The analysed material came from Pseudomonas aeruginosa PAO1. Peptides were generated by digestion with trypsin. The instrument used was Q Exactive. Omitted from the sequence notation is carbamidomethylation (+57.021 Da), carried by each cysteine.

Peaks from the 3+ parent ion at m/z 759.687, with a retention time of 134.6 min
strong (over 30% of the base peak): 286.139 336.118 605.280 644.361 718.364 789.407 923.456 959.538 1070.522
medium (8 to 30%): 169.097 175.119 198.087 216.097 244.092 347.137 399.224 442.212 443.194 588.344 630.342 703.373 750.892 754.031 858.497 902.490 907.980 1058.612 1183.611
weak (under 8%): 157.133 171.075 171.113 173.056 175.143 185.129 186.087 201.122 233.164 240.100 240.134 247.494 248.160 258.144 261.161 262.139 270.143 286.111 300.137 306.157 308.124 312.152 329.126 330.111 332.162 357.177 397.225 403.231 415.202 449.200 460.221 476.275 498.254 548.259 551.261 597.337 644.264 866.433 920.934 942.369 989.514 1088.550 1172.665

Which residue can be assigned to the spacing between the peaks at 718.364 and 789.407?
The step is 71.043; alanine (A) has residue mass 71.037 and matches it.

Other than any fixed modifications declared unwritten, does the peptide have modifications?
Yes. Reportable: oxidation on M12.

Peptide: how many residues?
The peptide has 22 residues.

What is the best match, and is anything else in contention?
#1 GDILADGPSTDM[Oxidation]GELALGQNMR 99%

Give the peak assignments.
ion	m/z
y1	175.119
y2	306.157
y4	548.259
y5	605.280
y6	718.364
y7	789.407
y8	902.490
y10	1088.550
b2	173.056
b3	286.139
b4	399.224
a3	258.144
LA-CO internal	157.133
LG internal	171.113
LA internal	185.129
GQ internal	186.087
ADG internal	244.092
LADG internal	357.177

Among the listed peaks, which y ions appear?
y1, y2, y4, y5, y6, y7, y8 and y10.